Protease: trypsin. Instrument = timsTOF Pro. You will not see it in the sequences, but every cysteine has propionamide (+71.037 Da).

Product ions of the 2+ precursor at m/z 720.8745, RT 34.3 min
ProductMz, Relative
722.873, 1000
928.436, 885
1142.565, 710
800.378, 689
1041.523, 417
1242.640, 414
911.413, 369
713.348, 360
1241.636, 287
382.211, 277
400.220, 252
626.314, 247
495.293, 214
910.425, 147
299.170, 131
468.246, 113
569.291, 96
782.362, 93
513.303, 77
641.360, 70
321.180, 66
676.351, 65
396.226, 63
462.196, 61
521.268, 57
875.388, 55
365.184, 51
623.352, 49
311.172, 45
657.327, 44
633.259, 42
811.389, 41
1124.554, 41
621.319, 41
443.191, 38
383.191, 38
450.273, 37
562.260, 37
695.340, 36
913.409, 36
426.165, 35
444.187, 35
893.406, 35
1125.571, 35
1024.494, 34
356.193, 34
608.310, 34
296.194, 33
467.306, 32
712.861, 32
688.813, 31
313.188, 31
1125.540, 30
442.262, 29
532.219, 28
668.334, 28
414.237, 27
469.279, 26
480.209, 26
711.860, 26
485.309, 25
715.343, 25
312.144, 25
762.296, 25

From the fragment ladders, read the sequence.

The precursor ion at m/z 720.8745 carries charge 2+, so its neutral mass is 1439.734 Da.

Reading the y ions from the C-terminus, with water plus a proton (19.018) as the start:
y 321.180: +302.162 = a gap, left open
y 468.246: +147.066 = F
y 569.291: +101.045 = T
y 626.314: +57.023 = G
y 713.348: +87.034 = S
y 800.378: +87.030 = S
y 928.436: +128.058 = Q
y 1041.523: +113.087 = L/I
y 1142.565: +101.042 = T
y 1241.636: +99.071 = V
The last y ion falls 199.11 short of MH+, which corresponds to a mass that would fit A + Q

Reading the b ions from the N-terminus, with a proton (1.007) as the start:
b 299.170: +298.163 = a gap, left open
b 400.220: +101.050 = T
b 513.303: +113.083 = L/I
b 641.360: +128.057 = Q

So far the sequence reads {199.11}VTLQSSGTF{302.162}, with masses in place of the unread parts. L is written for L/I.

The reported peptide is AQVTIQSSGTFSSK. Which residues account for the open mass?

- AQ: calculated 199.096, observed 199.11
- SSK: calculated 302.159, observed 302.162
Whole peptide: calculated 1439.726 Da, measured 1439.734.

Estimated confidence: near certain
Fragment matches: 299.170 b3, 321.180 y3, 382.211 b4-18, 383.191 b4-17, 400.220 b4, 442.262 int(QVTI), 468.246 y4, 485.309 a5, 495.293 b5-18, 513.303 b5, 521.268 y10^2+, 569.291 y5, 608.310 y6-18, 621.319 y12^2+, 623.352 b6-18, 626.314 y6, 641.360 b6, 676.351 y13-18^2+, 695.340 y7-18, 711.860 precursor-18^2+, 713.348 y7, 782.362 y8-18, 800.378 y8, 910.425 y9-18, 911.413 y9-17, 928.436 y9, 1024.494 y10-17, 1041.523 y10, 1124.554 y11-18, 1125.540 y11-17, 1142.565 y11, 1241.636 y12, 1242.640 y12 isotope